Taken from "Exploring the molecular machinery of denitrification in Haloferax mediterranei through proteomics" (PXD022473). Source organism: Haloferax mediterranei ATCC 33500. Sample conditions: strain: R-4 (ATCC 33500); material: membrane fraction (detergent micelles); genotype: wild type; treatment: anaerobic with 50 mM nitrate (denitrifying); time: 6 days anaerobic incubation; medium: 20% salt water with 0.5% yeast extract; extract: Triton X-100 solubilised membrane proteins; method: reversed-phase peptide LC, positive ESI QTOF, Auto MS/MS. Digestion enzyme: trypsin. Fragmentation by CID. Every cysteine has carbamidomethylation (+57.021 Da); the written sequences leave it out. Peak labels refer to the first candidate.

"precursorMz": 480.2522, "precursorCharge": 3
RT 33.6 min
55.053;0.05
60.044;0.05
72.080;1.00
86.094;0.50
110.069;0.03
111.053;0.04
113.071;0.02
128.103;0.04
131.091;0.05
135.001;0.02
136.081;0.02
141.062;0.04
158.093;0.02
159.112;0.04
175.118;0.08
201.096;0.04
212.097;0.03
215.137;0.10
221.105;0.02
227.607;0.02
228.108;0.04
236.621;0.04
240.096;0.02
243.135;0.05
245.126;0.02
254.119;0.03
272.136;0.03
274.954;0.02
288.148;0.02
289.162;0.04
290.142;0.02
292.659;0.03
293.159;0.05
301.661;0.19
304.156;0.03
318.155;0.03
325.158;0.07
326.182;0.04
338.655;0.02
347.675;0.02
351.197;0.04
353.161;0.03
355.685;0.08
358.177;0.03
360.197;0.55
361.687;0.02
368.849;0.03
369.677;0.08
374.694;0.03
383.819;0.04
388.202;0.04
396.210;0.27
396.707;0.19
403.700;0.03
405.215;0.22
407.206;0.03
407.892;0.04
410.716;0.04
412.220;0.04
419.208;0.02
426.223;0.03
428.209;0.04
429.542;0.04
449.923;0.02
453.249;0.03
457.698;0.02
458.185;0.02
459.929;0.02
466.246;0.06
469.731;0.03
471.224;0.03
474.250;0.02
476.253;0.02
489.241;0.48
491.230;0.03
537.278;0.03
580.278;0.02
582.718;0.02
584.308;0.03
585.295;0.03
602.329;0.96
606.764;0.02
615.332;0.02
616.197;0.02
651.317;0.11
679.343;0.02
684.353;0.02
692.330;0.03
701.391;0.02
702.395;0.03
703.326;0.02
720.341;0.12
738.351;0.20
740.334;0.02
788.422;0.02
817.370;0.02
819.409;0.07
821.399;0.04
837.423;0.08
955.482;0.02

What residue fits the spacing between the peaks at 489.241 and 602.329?
Measured gap 113.088 versus residue mass 113.084: a match to leucine or isoleucine (L/I).

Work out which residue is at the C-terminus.
R = arginine.

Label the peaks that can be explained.
60.044 [imm S] | 72.080 [imm V] | 86.094 [imm L/I] | 110.069 [imm H] | 158.093 [y1-NH3] | 175.118 [y1] | 215.137 [internal-LE-CO] | 243.135 [internal-LE] | 245.126 [y4^2] | 272.136 [y2-NH3] | 289.162 [y2] | 292.659 [y5-H2O^2] | 293.159 [y5-NH3^2] | 301.661 [y5^2] | 351.197 [y6^2] | 353.161 [b4] | 360.197 [y3] | 369.677 [b8^2] | 419.208 [b9^2] | 466.246 [b5] | 471.224 [y4-H2O] | 474.250 [precursor-H2O^3] | 489.241 [y4] | 537.278 [b6] | 584.308 [y5-H2O] | 585.295 [y5-NH3] | 602.329 [y5] | 651.317 [b7] | 684.353 [y13^2] | 701.391 [y6] | 720.341 [b8-H2O] | 738.351 [b8] | 788.422 [y7] | 819.409 [b9-H2O] | 837.423 [b9] | 955.482 [y9-H2O]

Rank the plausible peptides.
ASGHLANSVLEANR, firm